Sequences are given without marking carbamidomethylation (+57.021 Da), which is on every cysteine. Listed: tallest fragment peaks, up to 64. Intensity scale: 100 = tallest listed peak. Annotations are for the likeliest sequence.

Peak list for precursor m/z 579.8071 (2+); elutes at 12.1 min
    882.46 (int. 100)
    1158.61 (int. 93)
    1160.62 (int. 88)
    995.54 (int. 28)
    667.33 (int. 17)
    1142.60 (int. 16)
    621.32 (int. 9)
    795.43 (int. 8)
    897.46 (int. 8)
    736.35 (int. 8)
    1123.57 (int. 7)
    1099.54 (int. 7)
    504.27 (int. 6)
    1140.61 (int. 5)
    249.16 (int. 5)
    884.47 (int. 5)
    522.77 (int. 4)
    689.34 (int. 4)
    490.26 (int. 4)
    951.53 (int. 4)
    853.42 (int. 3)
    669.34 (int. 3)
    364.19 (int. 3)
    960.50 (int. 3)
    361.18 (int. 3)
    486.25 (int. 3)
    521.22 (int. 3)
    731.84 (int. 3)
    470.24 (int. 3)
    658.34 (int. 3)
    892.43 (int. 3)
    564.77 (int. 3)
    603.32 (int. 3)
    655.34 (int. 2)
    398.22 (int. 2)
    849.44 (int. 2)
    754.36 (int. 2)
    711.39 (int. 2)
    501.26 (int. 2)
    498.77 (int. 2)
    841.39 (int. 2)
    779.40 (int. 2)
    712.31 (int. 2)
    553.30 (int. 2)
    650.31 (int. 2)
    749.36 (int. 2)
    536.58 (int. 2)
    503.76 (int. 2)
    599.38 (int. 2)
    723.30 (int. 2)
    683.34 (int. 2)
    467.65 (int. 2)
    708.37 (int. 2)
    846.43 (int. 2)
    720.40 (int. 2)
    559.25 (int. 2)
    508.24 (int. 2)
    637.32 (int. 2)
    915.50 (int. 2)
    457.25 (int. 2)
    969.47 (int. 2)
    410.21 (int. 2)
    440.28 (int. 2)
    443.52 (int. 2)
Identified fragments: 249.16 is a2, 364.19 is b3, 398.22 is y6(2+), 486.25 is y4-H2O, 504.27 is y4, 508.24 is internal SKYE, 521.22 is internal YELD, 650.31 is y5-NH3, 655.34 is b5, 667.33 is y5, 795.43 is y6, 882.46 is y7, 897.46 is b7, 995.54 is y8, 1158.61 is p
Assignment: YISKYELDK [99%]
Calculated monoisotopic mass: 1157.5968 Da
Mass error: +2.4 ppm
Explained intensity: 54%
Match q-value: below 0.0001
Protein match: Complement C3 (C3, P01024)
Residues: 1428-1436
Stretches of unproven order: E6-L7, D8-K9

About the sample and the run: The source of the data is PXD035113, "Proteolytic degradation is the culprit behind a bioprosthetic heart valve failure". The biological material was derived from Homo sapiens. For digestion, trypsin was used. For these measurements the instrument was maXis.